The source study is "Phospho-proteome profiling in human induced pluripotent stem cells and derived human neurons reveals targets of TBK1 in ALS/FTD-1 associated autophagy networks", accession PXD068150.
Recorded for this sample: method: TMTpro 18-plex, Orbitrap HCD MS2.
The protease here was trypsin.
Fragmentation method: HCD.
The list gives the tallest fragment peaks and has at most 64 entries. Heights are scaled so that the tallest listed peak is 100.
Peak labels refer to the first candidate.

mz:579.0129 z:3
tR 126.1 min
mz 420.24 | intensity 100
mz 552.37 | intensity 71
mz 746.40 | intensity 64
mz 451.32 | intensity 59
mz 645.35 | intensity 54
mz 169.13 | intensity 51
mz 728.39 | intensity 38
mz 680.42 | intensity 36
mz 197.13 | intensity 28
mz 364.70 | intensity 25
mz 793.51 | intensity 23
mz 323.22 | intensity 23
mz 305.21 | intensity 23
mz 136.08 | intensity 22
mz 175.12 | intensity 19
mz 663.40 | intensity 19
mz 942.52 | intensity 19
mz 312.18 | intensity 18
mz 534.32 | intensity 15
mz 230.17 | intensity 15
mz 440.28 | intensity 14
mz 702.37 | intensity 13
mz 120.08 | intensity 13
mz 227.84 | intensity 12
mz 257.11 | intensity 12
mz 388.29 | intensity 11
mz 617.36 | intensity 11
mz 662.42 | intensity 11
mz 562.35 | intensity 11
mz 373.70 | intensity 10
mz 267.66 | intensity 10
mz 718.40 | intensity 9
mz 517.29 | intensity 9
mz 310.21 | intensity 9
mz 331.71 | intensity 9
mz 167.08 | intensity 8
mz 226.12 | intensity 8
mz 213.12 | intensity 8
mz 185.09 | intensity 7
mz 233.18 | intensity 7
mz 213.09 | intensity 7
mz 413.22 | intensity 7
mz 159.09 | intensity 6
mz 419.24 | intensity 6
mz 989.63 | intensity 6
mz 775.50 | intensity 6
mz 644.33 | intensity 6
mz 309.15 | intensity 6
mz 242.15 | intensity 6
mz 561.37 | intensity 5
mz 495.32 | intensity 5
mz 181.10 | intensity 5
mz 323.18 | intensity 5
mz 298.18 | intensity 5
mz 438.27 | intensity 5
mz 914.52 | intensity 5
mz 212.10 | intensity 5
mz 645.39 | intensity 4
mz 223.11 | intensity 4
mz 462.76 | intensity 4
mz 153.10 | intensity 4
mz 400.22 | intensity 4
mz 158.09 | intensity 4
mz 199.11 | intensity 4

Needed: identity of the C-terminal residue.
K = lysine.

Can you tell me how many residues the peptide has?
10 residues.

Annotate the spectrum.
  169.13 int. PV-CO
  181.10 int. TP-H2O
  197.13 int. PV
  199.11 int. TP
  226.12 int. PQ
  242.15 int. LQ
  298.18 int. TPV
  305.21 cleaved tag
  310.21 int. PVL
  331.71 y3-H2O 2+
  420.24 b1
  438.27 int. PVLQ
  451.32 y1
  495.32 y6 2+
  517.29 b2
  552.37 y2
  617.36 a3
  645.35 b3
  662.42 y3-H2O
  663.40 y3-NH3
  680.42 y3
  718.40 a4
  728.39 b4-H2O
  746.40 b4
  775.50 y4-H2O
  793.51 y4
  914.52 a6
  942.52 b6
  989.63 y6

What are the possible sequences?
{"(tmtpro)-DPQTPVLQTK(tmtpro)": 0.99}

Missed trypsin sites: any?
Zero missed sites.

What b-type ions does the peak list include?
b1, b2, b3, b4 and b6.